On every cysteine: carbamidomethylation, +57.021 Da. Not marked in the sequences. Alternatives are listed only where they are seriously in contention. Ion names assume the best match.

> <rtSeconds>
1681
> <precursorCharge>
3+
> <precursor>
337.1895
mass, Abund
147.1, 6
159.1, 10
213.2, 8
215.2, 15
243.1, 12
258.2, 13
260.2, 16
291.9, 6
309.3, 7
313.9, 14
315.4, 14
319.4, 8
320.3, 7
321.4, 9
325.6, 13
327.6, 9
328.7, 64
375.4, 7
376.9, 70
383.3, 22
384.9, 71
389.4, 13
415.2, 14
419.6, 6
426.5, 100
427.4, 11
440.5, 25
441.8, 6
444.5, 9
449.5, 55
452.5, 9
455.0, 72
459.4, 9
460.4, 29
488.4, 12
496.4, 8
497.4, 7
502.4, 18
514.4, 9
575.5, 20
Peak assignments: 159.1 -> b2; 213.2 -> b5-H2O(2+); 258.2 -> b3; 376.9 -> y7(2+); 383.3 -> y3; 426.5 -> y8(2+); 455.0 -> y9(2+); 496.4 -> y4; 514.4 -> b6
Assignment: TGVANALAHR
Confidence in the match: firm
Runners-up: none close
Modified residues: none
Formula: C42H72N16O13
Calculated mass: 1008.5465 Da
Mass error: +0.2 ppm
Explained intensity: 37%
Cleavages seen: 5 of 9
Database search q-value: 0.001
From protein: Hemoglobin fetal subunit beta (P02081)
Neutral mass: 1008.547 Da
Cleavage: one end was not made by the enzyme
Order not shown by the fragments: A4-A6, A8-R10

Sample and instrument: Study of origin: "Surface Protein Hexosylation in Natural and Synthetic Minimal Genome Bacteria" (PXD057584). Organisms in this study: Mycoplasmoides genitalium G37 and Mycoplasma mycoides subsp. capri str. GM12. Sample conditions: strain: JCVI-Syn3A; material: membrane-enriched cell fraction; genotype: synthetic minimal genome; medium: SP4 medium with 3 mg/mL maltose; time: stationary phase; extract: trypsin/Lys-C digest, C18 cleanup. Proteins were proteolysed with trypsin. MS used: LTQ Orbitrap Velos Pro. Fragment m/z values are accurate only to about 0.5.